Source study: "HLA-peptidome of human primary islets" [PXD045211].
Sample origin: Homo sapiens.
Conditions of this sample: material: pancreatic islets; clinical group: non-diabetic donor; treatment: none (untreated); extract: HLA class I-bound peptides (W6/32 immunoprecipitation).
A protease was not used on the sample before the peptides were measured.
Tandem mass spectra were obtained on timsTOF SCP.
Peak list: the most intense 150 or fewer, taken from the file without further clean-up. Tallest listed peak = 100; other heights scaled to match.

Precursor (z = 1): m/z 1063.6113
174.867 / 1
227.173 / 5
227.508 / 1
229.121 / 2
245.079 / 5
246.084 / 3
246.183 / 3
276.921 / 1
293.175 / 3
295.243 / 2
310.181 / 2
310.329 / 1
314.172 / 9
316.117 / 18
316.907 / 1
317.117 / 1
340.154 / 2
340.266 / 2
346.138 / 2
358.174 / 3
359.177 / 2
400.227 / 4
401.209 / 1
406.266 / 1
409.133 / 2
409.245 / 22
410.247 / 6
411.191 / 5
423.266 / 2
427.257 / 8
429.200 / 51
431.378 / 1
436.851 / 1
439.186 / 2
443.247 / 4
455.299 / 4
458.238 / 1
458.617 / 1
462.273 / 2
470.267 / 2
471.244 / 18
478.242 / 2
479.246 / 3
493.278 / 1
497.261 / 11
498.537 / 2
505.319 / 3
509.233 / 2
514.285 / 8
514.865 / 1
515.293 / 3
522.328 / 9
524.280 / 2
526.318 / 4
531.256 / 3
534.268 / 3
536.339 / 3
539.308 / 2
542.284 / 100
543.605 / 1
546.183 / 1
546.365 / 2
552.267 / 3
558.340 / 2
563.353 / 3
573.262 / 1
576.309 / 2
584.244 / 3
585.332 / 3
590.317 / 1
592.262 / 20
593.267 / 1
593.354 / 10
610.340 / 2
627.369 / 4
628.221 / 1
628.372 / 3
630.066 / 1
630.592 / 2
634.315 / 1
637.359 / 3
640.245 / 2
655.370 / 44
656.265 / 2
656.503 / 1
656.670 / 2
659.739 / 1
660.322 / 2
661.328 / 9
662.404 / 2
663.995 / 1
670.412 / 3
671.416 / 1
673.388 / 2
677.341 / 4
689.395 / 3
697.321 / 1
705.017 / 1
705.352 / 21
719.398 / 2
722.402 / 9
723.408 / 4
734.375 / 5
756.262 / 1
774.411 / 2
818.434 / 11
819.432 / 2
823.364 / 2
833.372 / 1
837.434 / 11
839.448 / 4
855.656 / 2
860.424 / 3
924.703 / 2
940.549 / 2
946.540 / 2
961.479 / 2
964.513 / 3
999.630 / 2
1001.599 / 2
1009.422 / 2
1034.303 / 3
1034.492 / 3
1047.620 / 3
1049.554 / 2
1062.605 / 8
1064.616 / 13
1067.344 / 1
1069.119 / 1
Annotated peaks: 227.17 -> b2; 229.12 -> LD internal; 245.08 -> DE internal; 246.18 -> y2; 314.17 -> EAI internal; 316.12 -> DEA internal; 317.12 -> DEA internal M+1; 409.25 -> y3; 410.25 -> y3 M+1; 429.20 -> LDEA internal; 443.25 -> a4; 471.24 -> b4; 505.32 -> y4-NH3; 514.29 -> a5; 515.29 -> a5 M+1; 522.33 -> y4; 524.28 -> b5-H2O; 542.28 -> b5; 593.35 -> y5; 627.37 -> a6; 628.37 -> a6 M+1; 637.36 -> b6-H2O; 655.37 -> b6; 722.40 -> y6; 723.41 -> y6 M+1; 818.43 -> b7; 819.43 -> b7 M+1; 837.43 -> y7; 946.54 -> b8
Top hit: ILDEAIYKV, confident
Modifications: none
Formula: C50H82N10O15
Precursor mass error: +7.4 ppm
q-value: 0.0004
Source protein: Dynein regulatory complex protein 10 (IQCD, Q96DY2)
Location: 55-63
Precursor neutral mass: 1062.604 Da
Order taken from the database: none